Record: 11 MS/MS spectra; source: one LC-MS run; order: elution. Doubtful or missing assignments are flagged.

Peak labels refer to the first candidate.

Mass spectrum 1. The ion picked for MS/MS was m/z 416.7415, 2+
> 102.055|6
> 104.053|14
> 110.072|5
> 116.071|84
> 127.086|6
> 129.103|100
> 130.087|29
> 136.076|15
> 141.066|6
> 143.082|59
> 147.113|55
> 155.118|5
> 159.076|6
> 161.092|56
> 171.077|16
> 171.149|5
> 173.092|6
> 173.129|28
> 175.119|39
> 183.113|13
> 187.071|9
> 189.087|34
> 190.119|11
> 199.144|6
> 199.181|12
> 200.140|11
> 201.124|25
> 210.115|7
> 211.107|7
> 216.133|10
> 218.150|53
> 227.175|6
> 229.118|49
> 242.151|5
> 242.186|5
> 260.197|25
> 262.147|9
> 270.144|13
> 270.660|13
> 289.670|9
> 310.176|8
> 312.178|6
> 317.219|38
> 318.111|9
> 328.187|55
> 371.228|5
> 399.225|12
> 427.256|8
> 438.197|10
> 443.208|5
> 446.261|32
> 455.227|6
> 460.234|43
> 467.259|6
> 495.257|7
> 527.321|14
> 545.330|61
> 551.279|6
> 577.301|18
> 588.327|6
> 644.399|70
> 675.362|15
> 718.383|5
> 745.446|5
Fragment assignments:
147.113,y1
218.150,y2
317.219,y3
545.330,y5
644.399,y6
745.446,y7
189.087,b2
129.103,y1-H2O
130.087,y1-NH3
200.140,y2-H2O
201.124,y2-NH3
527.321,y5-H2O
171.077,b2-H2O
270.144,b3-H2O
161.092,a2
310.176,internal VEV-H2O
328.187,internal VEV
399.225,internal EVVA
427.256,internal VEVV
102.055,immonium E
First choice: STVEVVAK, 95%

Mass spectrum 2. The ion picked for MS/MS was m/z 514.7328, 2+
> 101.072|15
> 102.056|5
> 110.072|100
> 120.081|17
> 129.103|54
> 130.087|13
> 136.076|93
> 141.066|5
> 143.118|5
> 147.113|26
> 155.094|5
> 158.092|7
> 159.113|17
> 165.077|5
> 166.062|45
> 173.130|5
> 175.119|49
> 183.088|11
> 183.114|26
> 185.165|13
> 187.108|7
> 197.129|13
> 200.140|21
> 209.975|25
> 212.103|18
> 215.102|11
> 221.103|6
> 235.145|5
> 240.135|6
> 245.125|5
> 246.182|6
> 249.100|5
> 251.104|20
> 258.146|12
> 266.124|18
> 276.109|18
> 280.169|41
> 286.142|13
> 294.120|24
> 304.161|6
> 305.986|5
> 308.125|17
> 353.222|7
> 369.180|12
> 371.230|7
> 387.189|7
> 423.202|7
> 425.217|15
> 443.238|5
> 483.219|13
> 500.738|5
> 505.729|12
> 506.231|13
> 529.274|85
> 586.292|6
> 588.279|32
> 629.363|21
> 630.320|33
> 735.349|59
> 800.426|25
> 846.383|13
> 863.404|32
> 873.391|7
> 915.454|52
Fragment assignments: no ion series assigned
First choice: unidentified

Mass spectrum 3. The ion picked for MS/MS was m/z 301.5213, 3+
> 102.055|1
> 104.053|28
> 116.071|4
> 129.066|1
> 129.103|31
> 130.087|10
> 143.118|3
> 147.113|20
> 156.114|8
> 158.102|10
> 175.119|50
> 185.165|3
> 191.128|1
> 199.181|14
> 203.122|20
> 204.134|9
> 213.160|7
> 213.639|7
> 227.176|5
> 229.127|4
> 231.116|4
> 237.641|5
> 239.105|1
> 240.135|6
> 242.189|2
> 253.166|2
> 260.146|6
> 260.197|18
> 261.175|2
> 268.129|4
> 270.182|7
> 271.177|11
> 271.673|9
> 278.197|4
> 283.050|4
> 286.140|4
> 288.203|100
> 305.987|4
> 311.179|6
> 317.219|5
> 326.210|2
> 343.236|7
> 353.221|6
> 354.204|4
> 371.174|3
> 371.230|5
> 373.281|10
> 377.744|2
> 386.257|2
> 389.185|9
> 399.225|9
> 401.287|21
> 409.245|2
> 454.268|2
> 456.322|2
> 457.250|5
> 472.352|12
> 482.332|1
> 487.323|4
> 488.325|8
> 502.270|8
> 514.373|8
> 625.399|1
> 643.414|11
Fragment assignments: no ion series assigned
First choice: no reliable match

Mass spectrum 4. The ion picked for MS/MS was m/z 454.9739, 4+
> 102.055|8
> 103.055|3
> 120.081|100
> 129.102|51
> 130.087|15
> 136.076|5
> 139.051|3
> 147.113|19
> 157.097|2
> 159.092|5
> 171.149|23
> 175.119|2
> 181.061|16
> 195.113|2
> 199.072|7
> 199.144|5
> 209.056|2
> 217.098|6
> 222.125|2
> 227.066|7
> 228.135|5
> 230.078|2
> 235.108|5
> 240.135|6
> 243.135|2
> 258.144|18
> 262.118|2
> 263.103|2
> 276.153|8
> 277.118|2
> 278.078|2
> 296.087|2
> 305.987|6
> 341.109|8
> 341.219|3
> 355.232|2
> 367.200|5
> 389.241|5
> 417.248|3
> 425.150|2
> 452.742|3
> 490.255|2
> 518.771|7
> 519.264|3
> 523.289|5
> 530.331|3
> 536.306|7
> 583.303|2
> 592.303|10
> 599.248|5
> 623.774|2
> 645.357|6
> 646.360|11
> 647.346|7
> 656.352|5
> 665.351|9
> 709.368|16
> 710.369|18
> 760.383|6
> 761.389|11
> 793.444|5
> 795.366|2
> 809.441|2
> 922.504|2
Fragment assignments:
147.113,y1
276.153,y2
389.241,y3
536.306,y4
665.351,y5
793.444,y6
922.504,y7
518.771,y8^2
592.303,y9^2
656.352,y10^2
129.102,y1-H2O
130.087,y1-NH3
258.144,y2-H2O
647.346,y5-H2O
452.742,y7-H2O^2
583.303,y9-H2O^2
227.066,b2-H2O
341.109,b3-H2O
102.055,a1
230.078,internal DN
243.135,internal IE
262.118,internal NF
277.118,internal EF
120.081,immonium F
First choice: EDNFKFNEKEFIEK, 99%

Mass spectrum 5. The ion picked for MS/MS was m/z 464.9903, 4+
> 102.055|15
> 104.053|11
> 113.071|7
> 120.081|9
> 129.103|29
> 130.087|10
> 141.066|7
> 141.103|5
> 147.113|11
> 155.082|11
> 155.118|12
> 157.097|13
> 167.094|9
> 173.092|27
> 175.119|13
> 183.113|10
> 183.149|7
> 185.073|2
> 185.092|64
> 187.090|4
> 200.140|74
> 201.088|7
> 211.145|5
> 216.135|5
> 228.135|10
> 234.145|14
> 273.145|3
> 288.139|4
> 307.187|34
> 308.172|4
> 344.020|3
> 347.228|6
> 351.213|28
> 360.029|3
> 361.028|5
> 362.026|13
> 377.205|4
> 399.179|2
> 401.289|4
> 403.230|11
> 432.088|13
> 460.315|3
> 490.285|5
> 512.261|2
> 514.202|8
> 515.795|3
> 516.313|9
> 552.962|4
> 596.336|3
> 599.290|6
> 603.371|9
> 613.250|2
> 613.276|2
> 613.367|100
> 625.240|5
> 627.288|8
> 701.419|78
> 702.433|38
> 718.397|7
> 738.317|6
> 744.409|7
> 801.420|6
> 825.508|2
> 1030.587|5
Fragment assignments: no ion series assigned
First choice: no confident match

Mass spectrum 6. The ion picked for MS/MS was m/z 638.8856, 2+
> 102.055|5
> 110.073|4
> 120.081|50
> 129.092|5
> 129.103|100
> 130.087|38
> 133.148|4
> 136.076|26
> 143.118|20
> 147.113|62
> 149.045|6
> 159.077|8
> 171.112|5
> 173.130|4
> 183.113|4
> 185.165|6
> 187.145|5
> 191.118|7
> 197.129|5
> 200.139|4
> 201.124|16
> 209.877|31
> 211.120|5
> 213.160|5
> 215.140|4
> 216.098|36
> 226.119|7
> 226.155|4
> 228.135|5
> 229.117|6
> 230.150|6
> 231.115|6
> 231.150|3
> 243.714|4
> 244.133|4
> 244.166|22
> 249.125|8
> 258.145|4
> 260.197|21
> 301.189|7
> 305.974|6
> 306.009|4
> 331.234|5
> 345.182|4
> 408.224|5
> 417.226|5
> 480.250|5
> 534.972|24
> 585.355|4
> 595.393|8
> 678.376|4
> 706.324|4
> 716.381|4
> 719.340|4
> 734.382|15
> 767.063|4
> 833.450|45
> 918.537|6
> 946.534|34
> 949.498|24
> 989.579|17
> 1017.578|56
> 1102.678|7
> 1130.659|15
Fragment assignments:
147.113,y1
260.197,y2
331.234,y3
734.382,b6
833.450,b7
417.226,b7^2
946.534,b8
1017.578,b9
1130.659,b10
129.103,y1-H2O
130.087,y1-NH3
211.120,b2-NH3
408.224,b7-H2O^2
918.537,a8
989.579,a9
102.055,immonium E
136.076,immonium Y
First choice: ARYEITVLAIK, 75%

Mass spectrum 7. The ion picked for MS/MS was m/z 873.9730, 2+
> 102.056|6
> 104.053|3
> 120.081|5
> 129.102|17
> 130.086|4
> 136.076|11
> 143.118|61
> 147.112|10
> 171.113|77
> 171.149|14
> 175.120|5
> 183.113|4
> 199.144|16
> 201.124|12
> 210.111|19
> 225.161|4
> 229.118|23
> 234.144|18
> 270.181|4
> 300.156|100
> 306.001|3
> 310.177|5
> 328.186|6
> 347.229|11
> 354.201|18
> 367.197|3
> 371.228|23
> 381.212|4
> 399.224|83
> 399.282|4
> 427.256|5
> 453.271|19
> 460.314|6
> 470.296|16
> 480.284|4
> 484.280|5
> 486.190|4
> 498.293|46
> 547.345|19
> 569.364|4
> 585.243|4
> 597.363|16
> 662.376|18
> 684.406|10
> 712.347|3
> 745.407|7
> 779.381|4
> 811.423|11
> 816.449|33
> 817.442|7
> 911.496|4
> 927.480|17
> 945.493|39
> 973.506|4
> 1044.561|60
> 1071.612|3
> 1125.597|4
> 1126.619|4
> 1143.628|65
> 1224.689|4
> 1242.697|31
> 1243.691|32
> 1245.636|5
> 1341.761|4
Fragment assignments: no ion series assigned
First choice: no peptide assigned

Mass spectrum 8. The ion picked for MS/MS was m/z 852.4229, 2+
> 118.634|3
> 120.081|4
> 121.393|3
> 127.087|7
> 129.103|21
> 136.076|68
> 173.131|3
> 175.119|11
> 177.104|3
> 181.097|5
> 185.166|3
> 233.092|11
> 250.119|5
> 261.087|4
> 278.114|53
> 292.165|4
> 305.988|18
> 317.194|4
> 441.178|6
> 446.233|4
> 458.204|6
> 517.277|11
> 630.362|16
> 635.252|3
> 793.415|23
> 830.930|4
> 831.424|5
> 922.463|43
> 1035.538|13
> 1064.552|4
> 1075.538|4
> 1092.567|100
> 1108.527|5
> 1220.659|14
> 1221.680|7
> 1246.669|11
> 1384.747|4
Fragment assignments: no ion series assigned
First choice: unassigned

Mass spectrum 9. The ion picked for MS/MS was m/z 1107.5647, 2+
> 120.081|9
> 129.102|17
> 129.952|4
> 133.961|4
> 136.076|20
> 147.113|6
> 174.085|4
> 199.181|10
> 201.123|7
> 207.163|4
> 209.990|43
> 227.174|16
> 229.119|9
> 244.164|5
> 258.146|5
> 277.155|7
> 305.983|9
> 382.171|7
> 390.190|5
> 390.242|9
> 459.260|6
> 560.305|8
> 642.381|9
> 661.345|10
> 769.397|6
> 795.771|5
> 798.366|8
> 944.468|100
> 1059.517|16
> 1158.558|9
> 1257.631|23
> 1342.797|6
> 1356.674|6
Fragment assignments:
147.113,y1
560.305,y5
661.345,y6
944.468,y9
1158.558,y11
1257.631,y12
1356.674,y13
227.174,b2
390.242,b3
129.102,y1-H2O
258.146,y2-H2O
199.181,a2
277.155,internal LY
120.081,immonium F
136.076,immonium Y
First choice: ILYFASYVVVDPGETGLNEK, 90%

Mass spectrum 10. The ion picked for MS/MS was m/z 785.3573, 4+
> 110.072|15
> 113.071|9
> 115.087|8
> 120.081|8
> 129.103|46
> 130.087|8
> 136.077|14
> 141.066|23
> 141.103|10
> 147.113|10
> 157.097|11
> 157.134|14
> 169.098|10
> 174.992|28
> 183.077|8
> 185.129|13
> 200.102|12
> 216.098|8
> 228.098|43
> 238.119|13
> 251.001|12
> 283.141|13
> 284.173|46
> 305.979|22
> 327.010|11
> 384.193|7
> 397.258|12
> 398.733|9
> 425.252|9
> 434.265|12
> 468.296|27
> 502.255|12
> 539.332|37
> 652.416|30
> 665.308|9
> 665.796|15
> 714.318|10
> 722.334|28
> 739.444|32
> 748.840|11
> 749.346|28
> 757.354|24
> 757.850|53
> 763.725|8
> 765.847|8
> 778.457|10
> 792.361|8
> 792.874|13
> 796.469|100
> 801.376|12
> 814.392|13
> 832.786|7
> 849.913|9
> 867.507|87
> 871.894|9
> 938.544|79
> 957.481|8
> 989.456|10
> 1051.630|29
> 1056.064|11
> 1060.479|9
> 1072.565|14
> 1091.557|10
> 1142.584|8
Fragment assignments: no ion series assigned
First choice: unassigned

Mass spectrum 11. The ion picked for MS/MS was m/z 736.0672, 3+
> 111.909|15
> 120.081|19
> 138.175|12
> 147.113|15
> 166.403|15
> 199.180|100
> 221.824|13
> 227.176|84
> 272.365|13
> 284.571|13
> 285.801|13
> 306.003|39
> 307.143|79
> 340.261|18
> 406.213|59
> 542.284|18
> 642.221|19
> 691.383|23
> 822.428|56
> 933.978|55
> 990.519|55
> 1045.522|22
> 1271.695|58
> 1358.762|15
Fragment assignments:
147.113,y1
307.143,y2
406.213,y3
691.383,y6
822.428,y7
933.978,y17^2
990.519,y18^2
227.176,b2
340.261,b3
1271.695,b12
199.180,a2
120.081,immonium F
First choice: LLLMTRPAFGGNIMATIVC[Carbamidomethyl]K, 90%

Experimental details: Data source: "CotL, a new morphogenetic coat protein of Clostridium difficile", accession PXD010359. Sample: Clostridioides difficile 630. The study characterises CotL, a spore coat protein of Clostridioides difficile needed for assembly of the spore coat and exosporium. Shotgun proteomics of purified spores was used to identify spore proteins. Only one run, from strain 630 spores, is deposited here. Conditions of this sample: strain: 630; material: spores; extract: total spore proteins, urea 8 M. The peptides come from proteins digested with trypsin. MS instrument: Q Exactive HF | fragmentation: HCD.